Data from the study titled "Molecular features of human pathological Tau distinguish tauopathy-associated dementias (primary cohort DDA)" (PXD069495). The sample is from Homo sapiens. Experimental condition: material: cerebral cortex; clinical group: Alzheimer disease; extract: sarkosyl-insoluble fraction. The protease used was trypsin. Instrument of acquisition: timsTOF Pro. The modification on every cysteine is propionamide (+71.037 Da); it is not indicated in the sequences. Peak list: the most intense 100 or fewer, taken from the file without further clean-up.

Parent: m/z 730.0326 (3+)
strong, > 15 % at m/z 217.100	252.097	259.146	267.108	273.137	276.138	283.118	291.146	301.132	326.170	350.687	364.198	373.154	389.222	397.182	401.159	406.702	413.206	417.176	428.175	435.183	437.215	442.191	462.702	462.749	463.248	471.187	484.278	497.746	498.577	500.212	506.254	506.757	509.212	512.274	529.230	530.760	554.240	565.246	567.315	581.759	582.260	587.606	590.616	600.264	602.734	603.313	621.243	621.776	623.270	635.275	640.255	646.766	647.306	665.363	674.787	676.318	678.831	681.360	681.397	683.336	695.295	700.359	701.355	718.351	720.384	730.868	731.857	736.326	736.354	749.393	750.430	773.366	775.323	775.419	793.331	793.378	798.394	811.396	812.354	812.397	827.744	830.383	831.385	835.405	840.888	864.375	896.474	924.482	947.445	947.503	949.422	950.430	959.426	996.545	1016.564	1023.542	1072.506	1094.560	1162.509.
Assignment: VIPAADLSQQISTAGTEASGTGN (90%)
Mods: none
Theoretical neutral mass: 2187.0655 Da
Precursor error: +4.8 ppm
Intensity explained: 8%
Bond coverage: 6 of 22
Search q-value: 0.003
Precursor neutral mass: 2187.076 Da
Peptide ends: one end was not made by the enzyme
Residues the ladder does not order: V1-D6, L7-Q10, I11-T13, G15-T16, E17-A18, S19-N23
Fragment ions: 793.331: y9+ | 417.176: y5-H2O+ | 1023.542: b10+ | 775.323: y9-H2O+ | 864.375: y10+ | 435.183: y5+ | 635.275: y7+ | 567.315: b6+